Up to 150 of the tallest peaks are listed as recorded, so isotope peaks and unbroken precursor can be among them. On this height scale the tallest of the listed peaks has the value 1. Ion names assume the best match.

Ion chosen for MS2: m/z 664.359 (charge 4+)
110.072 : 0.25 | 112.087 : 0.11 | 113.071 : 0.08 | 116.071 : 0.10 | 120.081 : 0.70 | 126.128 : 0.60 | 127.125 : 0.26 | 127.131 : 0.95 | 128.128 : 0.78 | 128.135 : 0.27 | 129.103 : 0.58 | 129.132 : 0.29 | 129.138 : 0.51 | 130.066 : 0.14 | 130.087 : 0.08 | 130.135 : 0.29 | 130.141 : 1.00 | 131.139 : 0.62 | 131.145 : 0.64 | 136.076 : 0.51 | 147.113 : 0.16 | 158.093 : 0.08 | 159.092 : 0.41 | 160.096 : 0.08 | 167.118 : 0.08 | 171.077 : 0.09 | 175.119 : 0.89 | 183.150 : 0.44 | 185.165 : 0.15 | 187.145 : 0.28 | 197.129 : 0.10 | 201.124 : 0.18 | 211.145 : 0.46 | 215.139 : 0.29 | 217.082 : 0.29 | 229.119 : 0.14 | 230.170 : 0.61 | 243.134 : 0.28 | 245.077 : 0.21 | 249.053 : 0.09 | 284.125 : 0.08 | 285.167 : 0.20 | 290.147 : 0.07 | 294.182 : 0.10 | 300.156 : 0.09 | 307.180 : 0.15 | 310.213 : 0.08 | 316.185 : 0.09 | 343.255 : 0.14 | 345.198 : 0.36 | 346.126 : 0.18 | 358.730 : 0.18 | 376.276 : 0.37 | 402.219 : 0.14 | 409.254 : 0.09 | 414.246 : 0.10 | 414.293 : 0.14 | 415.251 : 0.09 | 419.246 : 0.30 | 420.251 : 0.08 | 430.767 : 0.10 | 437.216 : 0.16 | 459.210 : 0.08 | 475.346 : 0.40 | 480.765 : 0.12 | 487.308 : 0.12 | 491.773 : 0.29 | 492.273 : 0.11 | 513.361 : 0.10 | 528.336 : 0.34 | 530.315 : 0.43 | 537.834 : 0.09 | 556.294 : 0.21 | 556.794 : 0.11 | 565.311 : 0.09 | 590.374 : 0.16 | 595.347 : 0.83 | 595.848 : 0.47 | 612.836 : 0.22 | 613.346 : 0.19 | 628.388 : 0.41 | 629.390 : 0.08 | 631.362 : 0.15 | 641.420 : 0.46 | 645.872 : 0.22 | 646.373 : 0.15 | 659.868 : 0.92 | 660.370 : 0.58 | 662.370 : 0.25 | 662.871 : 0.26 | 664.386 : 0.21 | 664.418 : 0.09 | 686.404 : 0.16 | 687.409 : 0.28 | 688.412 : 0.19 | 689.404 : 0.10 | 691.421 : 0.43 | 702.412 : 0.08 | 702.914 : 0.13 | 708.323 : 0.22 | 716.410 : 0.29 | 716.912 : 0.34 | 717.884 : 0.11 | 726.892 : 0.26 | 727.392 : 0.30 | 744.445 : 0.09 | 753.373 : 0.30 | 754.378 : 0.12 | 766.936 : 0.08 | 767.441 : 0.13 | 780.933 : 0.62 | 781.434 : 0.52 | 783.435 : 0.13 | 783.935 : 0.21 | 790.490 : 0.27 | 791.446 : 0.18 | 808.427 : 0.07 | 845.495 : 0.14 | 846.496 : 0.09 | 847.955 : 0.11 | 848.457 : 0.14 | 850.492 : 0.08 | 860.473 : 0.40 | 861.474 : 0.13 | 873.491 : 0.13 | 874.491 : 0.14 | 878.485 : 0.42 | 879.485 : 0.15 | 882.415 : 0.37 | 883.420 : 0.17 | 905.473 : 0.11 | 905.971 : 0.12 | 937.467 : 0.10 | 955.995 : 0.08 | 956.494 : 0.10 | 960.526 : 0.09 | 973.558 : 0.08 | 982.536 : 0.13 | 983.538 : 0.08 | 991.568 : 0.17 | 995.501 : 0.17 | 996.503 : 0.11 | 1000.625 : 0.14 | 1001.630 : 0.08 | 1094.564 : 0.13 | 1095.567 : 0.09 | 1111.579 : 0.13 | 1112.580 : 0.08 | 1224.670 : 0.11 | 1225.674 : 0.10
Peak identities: 175.119 y(1), 290.147 y(2), 437.216 y(3), 982.536 y(6), 491.773 y(6)^2, 1111.579 y(7), 556.294 y(7)^2, 1224.670 y(8), 612.836 y(8)^2, 662.370 y(9)^2, 726.892 y(10)^2, 783.435 y(11)^2, 847.955 y(12)^2, 905.473 y(13)^2, 955.995 y(14)^2, 530.315 b(3), 631.362 b(4), 316.185 b(4)^2, 744.445 b(5), 845.495 b(6), 960.526 b(7), 480.765 b(7)^2, 158.093 y(1)-17, 1094.564 y(7)-17, 717.884 y(10)-18^2, 307.180 b(4)-18^2, 414.246 b(6)-18^2, 300.156 int(IEG), 346.126 int(TDE), 459.210 int(LTDE), 112.087 imm. R-17, 120.081 imm. F, 230.170 whole tag, 126.128 tag reporter, 127.125 tag reporter, 127.131 tag reporter, 128.128 tag reporter, 128.135 tag reporter, 129.132 tag reporter, 129.138 tag reporter, 130.135 tag reporter, 130.141 tag reporter, 131.139 tag reporter, 131.145 tag reporter, 492.273 y(6)^2 iso1, 556.794 y(7)^2 iso1, 662.871 y(9)^2 iso1, 727.392 y(10)^2 iso1, 783.935 y(11)^2 iso1, 846.496 b(6) iso1, 848.457 y(12)^2 iso1, 905.971 y(13)^2 iso1, 956.494 y(14)^2 iso1, 983.538 y(6) iso1, 1095.567 y(7)-17 iso1, 1112.580 y(7) iso1, 1225.674 y(8) iso1
Leading candidate: DGK(+229.16)TLTDELEVIEGMK(+229.16)FDR (99%)
Calculated mass: 2653.4039 Da
Intensity explained: 41%
Cleavages seen: 14 of 18
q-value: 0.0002
Precursor neutral mass: 2653.407 Da

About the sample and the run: The sample material stems from Drosophila melanogaster. iPOND (isolation of proteins on nascent DNA) coupled to TMT quantitative proteomics was used to identify replication fork-associated proteins in post-MZT Drosophila embryos and cultured S2 cells. EdU pulse-labelled samples were compared with thymidine chase controls across biological replicates multiplexed in one TMT experiment per system. Sample details: extract: iPOND streptavidin pull-down of EdU-labelled nascent chromatin; multiplexed conditions: EdU pulse and thymidine chase replicates. Proteins were proteolysed with trypsin. Spectra were acquired by HCD fragmentation.